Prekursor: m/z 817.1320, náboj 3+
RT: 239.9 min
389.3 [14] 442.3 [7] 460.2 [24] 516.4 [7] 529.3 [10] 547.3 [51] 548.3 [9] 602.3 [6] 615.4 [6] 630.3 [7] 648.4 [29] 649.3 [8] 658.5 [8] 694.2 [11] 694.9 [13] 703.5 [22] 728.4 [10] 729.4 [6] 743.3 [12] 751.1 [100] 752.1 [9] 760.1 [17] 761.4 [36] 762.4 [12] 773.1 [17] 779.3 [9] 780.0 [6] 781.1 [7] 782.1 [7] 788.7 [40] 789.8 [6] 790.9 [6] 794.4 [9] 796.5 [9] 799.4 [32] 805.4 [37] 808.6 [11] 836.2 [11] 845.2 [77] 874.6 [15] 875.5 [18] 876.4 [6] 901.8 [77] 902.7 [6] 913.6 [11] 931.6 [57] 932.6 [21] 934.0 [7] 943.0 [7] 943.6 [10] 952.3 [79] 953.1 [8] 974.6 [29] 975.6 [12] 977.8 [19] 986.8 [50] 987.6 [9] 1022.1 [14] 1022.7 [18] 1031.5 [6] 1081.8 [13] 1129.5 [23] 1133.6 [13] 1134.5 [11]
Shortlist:
1) [+229.1629]-NLTGLFVGSEGTLGIITSATLR - very high, 99%
Elemental formula: C106[13C]4H186N27[15N]O34
Monoisotopic mass: 2448.3791 Da
Share of listed intensity explained: 72%
Bond coverage: 14 of 21
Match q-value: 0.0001
Source protein: D-lactate dehydrogenase (cytochrome) (Ldhd, Q7TPJ4)
Residues: 229-250
Taxon: Rattus norvegicus
Measured neutral mass: 2448.374 Da
Assignments:
* 389.3 = y3
* 442.3 = y4-H2O
* 460.2 = y4
* 529.3 = y5-H2O
* 547.3 = y5
* 548.3 = y5 isotope
* 615.4 = b4
* 630.3 = y6-H2O
* 648.4 = y6
* 649.3 = y6 isotope
* 703.5 = b12 2+
* 728.4 = b5
* 751.1 = b13-H2O 2+
* 760.1 = b13 2+
* 761.4 = y7
* 762.4 = y7 isotope
* 788.7 = b14 2+
* 836.2 = b15-H2O 2+
* 845.2 = b15 2+
* 874.6 = y8
* 875.5 = b6
* 876.4 = b6 isotope
* 901.8 = b16 2+
* 913.6 = y9-H2O
* 931.6 = y9
* 932.6 = y9 isotope
* 943.0 = b17-H2O 2+
* 952.3 = b17 2+
* 974.6 = b7
* 975.6 = b7 isotope
* 986.8 = b18-H2O 2+
* 1022.1 = b19-H2O 2+
* 1031.5 = b8
* 1081.8 = b20 2+

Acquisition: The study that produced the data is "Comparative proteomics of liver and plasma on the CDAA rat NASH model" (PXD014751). The sample was prepared from Rattus norvegicus. Sample conditions: strain: Han Wistar (RjHan:WI); time: 12 weeks on diet; diet: CDAA and CSAA animals mixed in one TMT plex. Digestion protease: trypsin. MS/MS on Orbitrap Fusion Lumos, fragmentation by CID. The fragment scans are low resolution (about ±0.5 m/z).